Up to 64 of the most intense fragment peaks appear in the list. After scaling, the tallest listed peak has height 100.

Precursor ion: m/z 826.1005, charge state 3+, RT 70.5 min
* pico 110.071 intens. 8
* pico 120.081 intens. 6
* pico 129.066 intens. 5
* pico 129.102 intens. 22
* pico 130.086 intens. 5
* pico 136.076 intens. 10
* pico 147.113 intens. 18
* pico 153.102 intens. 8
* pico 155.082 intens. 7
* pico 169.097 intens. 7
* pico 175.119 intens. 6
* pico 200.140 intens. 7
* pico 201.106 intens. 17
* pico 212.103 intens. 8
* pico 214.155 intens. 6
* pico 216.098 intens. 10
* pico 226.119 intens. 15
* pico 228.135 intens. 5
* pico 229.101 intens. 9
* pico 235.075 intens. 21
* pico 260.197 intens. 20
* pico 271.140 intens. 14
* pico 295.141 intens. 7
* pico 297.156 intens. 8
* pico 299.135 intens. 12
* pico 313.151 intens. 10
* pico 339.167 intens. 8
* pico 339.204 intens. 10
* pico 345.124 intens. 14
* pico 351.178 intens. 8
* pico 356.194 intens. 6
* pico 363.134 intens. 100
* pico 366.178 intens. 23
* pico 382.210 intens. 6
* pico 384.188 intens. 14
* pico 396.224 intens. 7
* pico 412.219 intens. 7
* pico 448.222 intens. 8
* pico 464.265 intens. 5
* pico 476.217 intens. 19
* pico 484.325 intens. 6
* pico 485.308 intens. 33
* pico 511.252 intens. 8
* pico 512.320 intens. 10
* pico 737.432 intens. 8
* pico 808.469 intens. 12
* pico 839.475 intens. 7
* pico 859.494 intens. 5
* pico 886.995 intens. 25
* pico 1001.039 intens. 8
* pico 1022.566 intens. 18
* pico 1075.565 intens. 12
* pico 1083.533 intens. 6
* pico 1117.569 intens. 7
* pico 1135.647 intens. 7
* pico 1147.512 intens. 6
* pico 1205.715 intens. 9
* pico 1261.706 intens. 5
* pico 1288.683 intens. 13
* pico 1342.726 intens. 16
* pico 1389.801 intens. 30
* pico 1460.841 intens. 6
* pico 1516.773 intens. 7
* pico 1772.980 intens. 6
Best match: M[Oxidation]SQLPMPGGTAPSPLRPWAPQIK
Chance of being right: 99%
Modifications: oxidation on M1
Chemical formula: C111H178N30O30S2
Protein match: Synapsin-3 (SYN3, O14994)
Observed mass: 2475.280 Da
Fragment assignments:
129.102 y1-H2O+
130.086 y1-NH3+
147.113 y1+
155.082 int. PG
169.097 int. AP
201.106 int. PM-CO
212.103 int. PGG
216.098 int. SQ
226.119 int. PQ
229.101 int. PM
235.075 b2+
260.197 y2+
297.156 int. APQ
299.135 b3-CH4SO+
313.151 int. PGGT
339.204 int. QLP
345.124 b3-H2O+
363.134 b3+
384.188 int. PGGTA
412.219 b4-CH4SO+
448.222 a4+
476.217 b4+
485.308 y4+
839.475 y7+
886.995 y17++
1001.039 y19++
1205.715 y10+
1389.801 y12+
1460.841 y13+
1772.980 y17+

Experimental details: Species: Homo sapiens. Sample details: clinical group: histologically normal; time: adult; material: frontal cortex; extract: SDS-PAGE gel protein fractionation; method: gel fractionation, LTQ Orbitrap Elite; fraction: 11. The protease here was trypsin. The peptide ions were fragmented by HCD.